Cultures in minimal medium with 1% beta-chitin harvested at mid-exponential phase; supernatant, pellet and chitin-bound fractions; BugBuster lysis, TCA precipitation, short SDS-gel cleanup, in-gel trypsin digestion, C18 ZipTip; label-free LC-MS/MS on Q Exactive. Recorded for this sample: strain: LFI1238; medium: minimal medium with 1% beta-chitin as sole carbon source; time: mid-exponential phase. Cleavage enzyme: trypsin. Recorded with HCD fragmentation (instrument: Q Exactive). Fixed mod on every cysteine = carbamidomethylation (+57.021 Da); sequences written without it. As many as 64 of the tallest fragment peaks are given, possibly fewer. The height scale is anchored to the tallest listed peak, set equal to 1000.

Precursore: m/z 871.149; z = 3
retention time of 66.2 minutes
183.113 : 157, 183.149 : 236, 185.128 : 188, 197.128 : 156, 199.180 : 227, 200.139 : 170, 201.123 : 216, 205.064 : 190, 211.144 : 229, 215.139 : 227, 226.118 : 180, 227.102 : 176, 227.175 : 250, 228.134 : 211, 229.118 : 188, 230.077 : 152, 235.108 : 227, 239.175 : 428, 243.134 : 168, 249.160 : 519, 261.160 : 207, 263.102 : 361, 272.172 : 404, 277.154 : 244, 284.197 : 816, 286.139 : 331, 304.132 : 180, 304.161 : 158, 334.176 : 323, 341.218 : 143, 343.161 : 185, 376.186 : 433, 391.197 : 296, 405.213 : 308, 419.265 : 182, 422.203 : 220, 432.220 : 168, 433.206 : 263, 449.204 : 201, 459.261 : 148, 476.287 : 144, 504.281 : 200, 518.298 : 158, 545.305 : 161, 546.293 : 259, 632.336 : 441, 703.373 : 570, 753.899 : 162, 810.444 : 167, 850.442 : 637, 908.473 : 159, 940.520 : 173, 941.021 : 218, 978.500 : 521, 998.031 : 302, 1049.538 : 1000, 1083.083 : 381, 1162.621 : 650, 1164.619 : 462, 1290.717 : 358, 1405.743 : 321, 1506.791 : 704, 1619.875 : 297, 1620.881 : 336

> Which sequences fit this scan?
VALYGIDFLITDKLAQFASLQER
Confidence: 0.90
Other candidates: nothing close

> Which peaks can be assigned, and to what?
{"y2": 304.161, "y3": 432.220, "y4": 545.305, "y5": 632.336, "y6": 703.373, "y7": 850.442, "y8": 978.500, "y9": 1049.538, "y10": 1162.621, "y11": 1290.717, "y12": 1405.743, "y13": 1506.791, "y13 2+": 753.899, "y14": 1619.875, "y14 2+": 810.444, "y16 2+": 940.520, "y17 2+": 998.031, "y19 2+": 1083.083, "y20 2+": 1164.619, "b3": 284.197, "b5": 504.281, "a5": 476.287, "internal-SL-H2O": 183.113, "internal-AL": 185.128, "internal-IT-H2O": 197.128, "internal-LI-CO": 199.180, "internal-SL": 201.123, "internal-IT": 215.139, "internal-LI": 227.175, "internal-ID": 229.118, "internal-DF-CO": 235.108, "internal-LY-CO": 249.160, "internal-FL": 261.160, "internal-DF": 263.102, "internal-LY": 277.154, "internal-GID": 286.139, "internal-LYG": 334.176, "internal-IDF": 376.186, "internal-ALYG": 405.213, "internal-GIDF": 433.206, "internal-YGID": 449.204, "y16 2+ 13C": 941.021, "y14 13C": 1620.881}

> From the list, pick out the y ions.
y2, y3, y4, y5, y6, y7, y8, y9, y10, y11, y12, y13, y14, y16, y17, y19 and y20.